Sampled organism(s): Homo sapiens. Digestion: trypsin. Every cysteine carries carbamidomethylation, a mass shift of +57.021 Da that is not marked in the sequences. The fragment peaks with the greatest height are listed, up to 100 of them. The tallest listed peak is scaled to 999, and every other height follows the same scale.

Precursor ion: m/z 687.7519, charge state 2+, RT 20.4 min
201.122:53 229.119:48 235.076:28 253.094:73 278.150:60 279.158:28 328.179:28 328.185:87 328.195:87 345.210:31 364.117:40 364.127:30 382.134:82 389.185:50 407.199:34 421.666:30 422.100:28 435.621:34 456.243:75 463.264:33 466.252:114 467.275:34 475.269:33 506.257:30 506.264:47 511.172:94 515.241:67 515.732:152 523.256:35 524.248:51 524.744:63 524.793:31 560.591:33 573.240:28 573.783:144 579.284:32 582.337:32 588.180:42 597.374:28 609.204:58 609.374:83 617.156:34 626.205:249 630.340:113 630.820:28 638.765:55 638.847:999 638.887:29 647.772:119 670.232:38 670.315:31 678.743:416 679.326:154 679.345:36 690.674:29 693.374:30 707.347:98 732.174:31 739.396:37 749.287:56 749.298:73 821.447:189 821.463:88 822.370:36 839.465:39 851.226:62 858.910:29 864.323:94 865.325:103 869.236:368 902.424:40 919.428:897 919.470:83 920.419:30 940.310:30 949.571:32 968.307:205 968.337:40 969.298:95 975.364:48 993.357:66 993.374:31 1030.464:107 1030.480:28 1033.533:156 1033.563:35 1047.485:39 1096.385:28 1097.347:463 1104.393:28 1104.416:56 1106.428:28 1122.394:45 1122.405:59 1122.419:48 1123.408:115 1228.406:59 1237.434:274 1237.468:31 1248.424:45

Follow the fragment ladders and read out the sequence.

Taking the precursor at m/z 687.7519 with its charge of 2+, we get a neutral mass of 1373.489 Da.

y ions read from the C-terminal end; the starting point is water plus a proton (19.018):
y2 278.150: +259.132 = tentatively K + M, order unknown
y3 407.199: +129.049 = E
y4 506.264: +99.065 = V
y5 749.298: +243.034 = Y(+79.97)
y6 864.323: +115.025 = D
y7 993.357: +129.034 = E
y8 1122.405: +129.048 = E
y9 1237.434: +115.029 = D
Between the last y ion and the whole peptide (MH+): 137.06 = H

From a start of one proton (1.007), the b ions read from the N-terminal end:
b2 253.094: +252.087 = tentatively D + H, order unknown
b3 382.134: +129.040 = E
b4 511.172: +129.038 = E
b5 626.205: +115.033 = D
b6 869.236: +243.031 = Y(+79.97)
b7 968.307: +99.071 = V
b8 1097.347: +129.040 = E
b9 1228.406: +131.059 = M
From the last b ion to the whole peptide (MH+ - H2O): 128.08 = K

The spectrum matches HDEEDY[Phospho]VEMK, whose calculated mass is 1373.485 Da.

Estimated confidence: 99%
Ions assigned: y2 (278.150), y3 (407.199), y4 (506.264), y5 (749.298), y6 (864.323), y7 (993.357), y8 (1122.405), y9 (1237.434), b2 (253.094), b3 (382.134), b4 (511.172), b5 (626.205), b6 (869.236), b7 (968.307), b8 (1097.347), b9 (1228.406), y3-H2O (389.185), y7-H2O (975.364), y8-H2O (1104.393), b3-H2O (364.127), b6-H2O (851.226), a7 (940.310), precursor-H3PO4²⁺ (638.765), precursor-H2O²⁺ (678.743), y6 M+1 (865.325)